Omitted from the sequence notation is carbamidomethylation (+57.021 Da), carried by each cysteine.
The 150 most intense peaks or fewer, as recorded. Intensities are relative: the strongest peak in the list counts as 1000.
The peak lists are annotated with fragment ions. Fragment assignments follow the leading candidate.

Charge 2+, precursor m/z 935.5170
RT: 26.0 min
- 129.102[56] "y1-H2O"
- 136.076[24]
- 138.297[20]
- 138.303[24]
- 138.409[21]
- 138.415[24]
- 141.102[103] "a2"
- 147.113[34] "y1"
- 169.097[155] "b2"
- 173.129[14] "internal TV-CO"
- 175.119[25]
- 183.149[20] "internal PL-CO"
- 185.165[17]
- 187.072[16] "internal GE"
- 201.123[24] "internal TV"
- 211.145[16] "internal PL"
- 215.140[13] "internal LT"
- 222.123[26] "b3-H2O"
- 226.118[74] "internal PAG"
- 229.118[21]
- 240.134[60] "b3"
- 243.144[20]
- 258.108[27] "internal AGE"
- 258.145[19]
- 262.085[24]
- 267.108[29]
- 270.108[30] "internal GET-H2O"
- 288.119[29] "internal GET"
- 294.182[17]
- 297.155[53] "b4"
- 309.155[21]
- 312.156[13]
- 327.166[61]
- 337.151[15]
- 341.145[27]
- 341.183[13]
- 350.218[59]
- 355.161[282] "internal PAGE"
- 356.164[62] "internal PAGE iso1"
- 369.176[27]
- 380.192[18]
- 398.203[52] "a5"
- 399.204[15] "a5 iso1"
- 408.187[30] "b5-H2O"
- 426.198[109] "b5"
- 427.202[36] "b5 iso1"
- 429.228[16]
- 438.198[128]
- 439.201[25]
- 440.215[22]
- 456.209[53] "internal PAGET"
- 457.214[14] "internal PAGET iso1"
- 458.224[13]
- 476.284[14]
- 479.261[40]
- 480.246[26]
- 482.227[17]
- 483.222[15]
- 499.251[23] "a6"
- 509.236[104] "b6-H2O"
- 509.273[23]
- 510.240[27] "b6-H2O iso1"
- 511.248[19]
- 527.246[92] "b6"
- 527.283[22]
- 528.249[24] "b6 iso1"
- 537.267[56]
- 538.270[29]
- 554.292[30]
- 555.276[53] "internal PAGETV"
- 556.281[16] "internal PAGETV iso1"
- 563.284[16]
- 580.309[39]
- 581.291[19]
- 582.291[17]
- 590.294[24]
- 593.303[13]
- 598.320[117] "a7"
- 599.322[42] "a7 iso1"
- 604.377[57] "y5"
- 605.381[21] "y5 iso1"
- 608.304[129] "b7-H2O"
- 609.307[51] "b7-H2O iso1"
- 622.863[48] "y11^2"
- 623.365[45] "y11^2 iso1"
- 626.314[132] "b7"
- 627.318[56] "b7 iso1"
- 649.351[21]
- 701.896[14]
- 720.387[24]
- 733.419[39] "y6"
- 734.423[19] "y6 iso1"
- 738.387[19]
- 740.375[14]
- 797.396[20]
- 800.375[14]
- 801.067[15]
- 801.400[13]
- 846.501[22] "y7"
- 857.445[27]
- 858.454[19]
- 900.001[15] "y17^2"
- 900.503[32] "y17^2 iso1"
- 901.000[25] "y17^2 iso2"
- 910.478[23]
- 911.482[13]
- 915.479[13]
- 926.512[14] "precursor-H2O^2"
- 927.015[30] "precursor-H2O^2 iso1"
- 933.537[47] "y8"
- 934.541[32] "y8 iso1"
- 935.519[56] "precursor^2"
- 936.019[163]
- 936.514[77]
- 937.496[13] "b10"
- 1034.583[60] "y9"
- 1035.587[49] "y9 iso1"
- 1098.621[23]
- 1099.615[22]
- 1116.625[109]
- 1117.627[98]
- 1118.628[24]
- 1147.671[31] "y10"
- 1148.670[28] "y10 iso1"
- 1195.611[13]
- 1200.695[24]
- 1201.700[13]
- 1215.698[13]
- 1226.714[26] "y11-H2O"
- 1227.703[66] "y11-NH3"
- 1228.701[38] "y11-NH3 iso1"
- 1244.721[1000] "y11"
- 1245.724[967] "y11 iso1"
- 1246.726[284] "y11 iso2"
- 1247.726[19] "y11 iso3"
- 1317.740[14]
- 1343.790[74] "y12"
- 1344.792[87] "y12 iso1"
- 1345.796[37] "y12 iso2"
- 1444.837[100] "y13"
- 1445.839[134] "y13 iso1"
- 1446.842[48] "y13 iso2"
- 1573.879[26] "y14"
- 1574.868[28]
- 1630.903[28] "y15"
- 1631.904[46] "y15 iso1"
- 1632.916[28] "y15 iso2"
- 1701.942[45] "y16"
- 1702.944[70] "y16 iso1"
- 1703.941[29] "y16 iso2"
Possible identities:
* APAGETVPLTSIESTLRK [near certain]
Formula: C81H140N22O28 | Calculated monoisotopic mass: 1869.0207 Da | Precursor error: -0.7 ppm | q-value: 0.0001 | Taxon: Coprothermobacter proteolyticus | Measured neutral mass: 1869.019 Da

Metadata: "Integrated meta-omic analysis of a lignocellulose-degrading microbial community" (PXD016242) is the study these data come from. The sample: organism: SEM1b microbial consortium (Ruminiclostridium thermocellum, Coprothermobacter proteolyticus, Methanothermobacter thermautotrophicus and others); material: cells from culture; medium: spruce cellulose medium; time: 13 h. Protease: trypsin. Spectra were recorded on Q Exactive using HCD fragmentation.